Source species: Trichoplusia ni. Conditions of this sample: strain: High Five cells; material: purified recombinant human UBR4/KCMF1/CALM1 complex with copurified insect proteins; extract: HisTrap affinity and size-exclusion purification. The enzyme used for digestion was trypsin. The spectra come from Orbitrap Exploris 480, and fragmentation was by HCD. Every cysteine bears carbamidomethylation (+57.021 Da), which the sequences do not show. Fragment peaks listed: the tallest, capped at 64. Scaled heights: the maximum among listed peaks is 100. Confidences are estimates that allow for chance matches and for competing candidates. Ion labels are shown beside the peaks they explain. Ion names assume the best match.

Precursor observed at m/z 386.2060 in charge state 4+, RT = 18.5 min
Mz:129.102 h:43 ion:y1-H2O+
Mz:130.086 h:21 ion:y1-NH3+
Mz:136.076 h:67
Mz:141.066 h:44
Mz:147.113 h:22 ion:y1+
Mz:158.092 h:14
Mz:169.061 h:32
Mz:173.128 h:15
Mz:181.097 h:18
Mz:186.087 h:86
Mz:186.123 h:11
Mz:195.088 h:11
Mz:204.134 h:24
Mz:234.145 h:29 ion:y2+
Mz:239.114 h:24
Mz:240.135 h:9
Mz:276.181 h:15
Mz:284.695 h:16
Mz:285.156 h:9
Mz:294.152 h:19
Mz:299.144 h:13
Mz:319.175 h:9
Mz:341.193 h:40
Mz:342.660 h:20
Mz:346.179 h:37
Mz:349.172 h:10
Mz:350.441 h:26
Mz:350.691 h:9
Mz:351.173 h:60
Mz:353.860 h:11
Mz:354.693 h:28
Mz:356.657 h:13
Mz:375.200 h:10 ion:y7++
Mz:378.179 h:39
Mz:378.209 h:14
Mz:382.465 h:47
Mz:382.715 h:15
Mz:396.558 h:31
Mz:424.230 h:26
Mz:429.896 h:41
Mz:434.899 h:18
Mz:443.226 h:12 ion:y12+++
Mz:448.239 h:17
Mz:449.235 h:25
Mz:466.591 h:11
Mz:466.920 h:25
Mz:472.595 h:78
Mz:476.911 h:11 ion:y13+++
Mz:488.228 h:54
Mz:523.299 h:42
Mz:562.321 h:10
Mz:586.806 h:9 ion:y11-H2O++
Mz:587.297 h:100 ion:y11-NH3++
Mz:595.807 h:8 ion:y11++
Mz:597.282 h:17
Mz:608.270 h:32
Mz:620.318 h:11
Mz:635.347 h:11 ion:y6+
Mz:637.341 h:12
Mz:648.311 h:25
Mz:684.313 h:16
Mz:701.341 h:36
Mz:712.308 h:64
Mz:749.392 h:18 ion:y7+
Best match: LTHQAEINSRTGSK [90%]
Modified residues: none; Theoretical neutral mass: 1540.7958 Da; Precursor mass error: -0.6 ppm; Share of listed intensity explained: 17%; Backbone bonds with an ion: 7 of 13; Protein: Ankyrin repeat domain-containing protein 17 isoform X1 (LOC113496677, A0A7E5VUF2); Protein positions: 1378-1391; Taxon: Trichoplusia ni; Neutral mass: 1540.795 Da; Cleavage: one end was not made by the enzyme